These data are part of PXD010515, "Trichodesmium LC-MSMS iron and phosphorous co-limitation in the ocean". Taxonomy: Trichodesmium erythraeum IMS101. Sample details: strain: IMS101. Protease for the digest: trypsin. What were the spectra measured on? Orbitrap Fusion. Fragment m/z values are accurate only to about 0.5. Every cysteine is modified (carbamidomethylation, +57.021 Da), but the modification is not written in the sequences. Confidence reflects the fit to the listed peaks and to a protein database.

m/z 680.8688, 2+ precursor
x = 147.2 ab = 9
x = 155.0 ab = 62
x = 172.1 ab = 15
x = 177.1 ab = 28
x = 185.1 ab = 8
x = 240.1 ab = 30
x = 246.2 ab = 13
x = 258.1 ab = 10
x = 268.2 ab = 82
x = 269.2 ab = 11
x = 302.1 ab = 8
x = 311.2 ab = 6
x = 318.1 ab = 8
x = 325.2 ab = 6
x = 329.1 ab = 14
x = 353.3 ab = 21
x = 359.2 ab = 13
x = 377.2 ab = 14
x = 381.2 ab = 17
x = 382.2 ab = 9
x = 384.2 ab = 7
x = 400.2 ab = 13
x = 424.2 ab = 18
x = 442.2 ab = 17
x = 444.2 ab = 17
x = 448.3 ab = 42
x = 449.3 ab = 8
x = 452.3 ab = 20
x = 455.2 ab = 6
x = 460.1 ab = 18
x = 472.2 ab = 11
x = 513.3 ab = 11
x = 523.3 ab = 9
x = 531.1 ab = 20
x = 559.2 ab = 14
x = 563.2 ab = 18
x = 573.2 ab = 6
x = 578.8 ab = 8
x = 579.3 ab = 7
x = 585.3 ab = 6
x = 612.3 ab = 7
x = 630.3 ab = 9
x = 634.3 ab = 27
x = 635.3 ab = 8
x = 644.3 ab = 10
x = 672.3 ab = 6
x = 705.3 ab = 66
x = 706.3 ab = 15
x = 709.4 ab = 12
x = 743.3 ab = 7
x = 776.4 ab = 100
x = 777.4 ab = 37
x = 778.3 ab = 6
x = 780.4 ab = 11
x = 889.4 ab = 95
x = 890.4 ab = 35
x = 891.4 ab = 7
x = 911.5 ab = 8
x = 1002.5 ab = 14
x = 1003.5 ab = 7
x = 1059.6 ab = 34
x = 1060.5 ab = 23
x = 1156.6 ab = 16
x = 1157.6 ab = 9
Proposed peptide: GFPGILAAADAMVK
Match confidence: almost certain, 99%
Modified residues: none
Molecular formula: C62H101N15O17S
Intensity explained: 59%
Cleavages seen: 12 of 13
Organism: Trichodesmium erythraeum
Precursor neutral mass: 1359.723 Da
Order not fixed by the main ion series: G1-F2
Assignments: 147.2 -> y1; 177.1 -> a2; 246.2 -> y2; 302.1 -> b3; 353.3 -> y7(2+); 359.2 -> b4 or y3-H2O; 377.2 -> y3; 444.2 -> a5; 448.3 -> y4; 449.3 -> y4 iso1; 455.2 -> b5-NH3; 472.2 -> b5; 563.2 -> y5; 578.8 -> y12(2+); 585.3 -> b6; 634.3 -> y6; 635.3 -> y6 iso1; 705.3 -> y7; 706.3 -> y7 iso1; 709.4 -> b8-H2O; 776.4 -> y8; 777.4 -> y8 iso1; 780.4 -> b9-H2O; 889.4 -> y9; 890.4 -> y9 iso1; 1002.5 -> y10; 1003.5 -> y10 iso1; 1059.6 -> y11; 1060.5 -> y11 iso1; 1156.6 -> y12; 1157.6 -> y12 iso1